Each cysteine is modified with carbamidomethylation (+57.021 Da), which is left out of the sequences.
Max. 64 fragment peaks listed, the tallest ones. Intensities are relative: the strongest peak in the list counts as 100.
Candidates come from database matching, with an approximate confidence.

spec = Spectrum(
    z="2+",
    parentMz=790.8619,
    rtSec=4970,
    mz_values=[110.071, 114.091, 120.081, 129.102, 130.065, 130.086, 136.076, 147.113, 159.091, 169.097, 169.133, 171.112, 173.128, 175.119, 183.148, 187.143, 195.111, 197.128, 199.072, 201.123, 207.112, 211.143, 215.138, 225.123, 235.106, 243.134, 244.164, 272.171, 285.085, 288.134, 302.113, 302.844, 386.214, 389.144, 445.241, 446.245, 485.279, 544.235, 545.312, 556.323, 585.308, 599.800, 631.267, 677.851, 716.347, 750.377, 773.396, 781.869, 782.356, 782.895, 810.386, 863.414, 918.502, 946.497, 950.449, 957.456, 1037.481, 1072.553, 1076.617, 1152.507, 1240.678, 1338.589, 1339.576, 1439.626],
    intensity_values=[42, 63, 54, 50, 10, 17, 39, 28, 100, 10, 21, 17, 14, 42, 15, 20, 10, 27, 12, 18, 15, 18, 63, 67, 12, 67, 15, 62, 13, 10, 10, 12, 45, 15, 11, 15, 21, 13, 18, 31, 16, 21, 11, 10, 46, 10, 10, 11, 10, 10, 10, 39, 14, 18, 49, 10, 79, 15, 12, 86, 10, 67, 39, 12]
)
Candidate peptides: {"[Acetyl]-VTWDSSFCAVNPR": "90%"}
Monoisotopic mass: 1579.7089 Da
Backbone bonds with an ion: 12 of 12
From protein: Coronin-1C (Coro1c, Q9WUM4)
Residues: 32-44
Species: Mus musculus
Peak labels: 114.09 = a1, 120.08 = immonium F, 159.09 = immonium W, 171.11 = internal-AV, 175.12 = y1, 207.11 = internal-SF-CO, 215.14 = a2, 225.12 = b2-H2O, 235.11 = internal-SF, 243.13 = b2, 272.17 = y2, 288.13 = internal-TW, 302.11 = internal-WD, 386.21 = y3, 389.14 = internal-WDS, 485.28 = y4, 544.24 = b4, 556.32 = y5, 631.27 = b5, 716.35 = y6, 782.36 = precursor-NH3 2+, 863.41 = y7, 950.45 = y8, 1037.48 = y9, 1152.51 = y10, 1338.59 = y11, 1439.63 = y12

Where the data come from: Taxonomy: Mus musculus. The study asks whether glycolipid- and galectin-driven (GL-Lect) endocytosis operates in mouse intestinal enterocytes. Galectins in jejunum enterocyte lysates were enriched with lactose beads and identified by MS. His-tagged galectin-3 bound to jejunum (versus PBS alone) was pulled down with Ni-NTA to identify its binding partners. Sample details: strain: C57BL/6; material: jejunum enterocytes. Digestion protease: trypsin. Peptides were fragmented with HCD.